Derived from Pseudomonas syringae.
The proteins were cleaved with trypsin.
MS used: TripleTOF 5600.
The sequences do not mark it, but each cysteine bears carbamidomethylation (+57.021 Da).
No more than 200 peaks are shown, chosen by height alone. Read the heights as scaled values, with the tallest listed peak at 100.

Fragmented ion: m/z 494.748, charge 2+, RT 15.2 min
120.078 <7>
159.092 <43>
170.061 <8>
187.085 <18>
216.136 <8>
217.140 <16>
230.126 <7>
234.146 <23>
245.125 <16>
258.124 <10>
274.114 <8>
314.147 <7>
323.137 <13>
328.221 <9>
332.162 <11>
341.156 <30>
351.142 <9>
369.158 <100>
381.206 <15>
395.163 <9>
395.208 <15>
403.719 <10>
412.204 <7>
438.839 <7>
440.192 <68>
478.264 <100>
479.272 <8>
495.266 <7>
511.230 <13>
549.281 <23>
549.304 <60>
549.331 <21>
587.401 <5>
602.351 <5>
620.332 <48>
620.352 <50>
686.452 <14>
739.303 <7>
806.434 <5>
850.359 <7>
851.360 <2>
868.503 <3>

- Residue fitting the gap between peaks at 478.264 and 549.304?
  Gap 71.040: alanine (A), residue mass 71.037.

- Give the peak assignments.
  y2 +SK = 234.146, y3 +F = 381.206, y4 +P = 478.264, y5 +A = 549.304, y6 +A = 620.332, y7 +W = 806.434, y7(2+) = 403.719, b3 +(-17.03)-QAW = 369.158, b4 +A = 440.192, b5 +A = 511.230, y2-H2O = 216.136, y7-NH3(2+) = 395.208, b3-H2O = 351.142, a3 = 341.156, internal AW = 258.124, internal PFS = 332.162, immonium F = 120.078, immonium W = 159.092, y4 isotope = 479.272

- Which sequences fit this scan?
  (-17.03)-QAWAAPFSK, very high, 99%

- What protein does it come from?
  Extracellular solute-binding protein (GIV53_00275, A0A9Q4A088), residues 44 to 52.

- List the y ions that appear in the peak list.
  y2, y3, y4, y5, y6 and y7.

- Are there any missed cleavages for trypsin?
  No, none.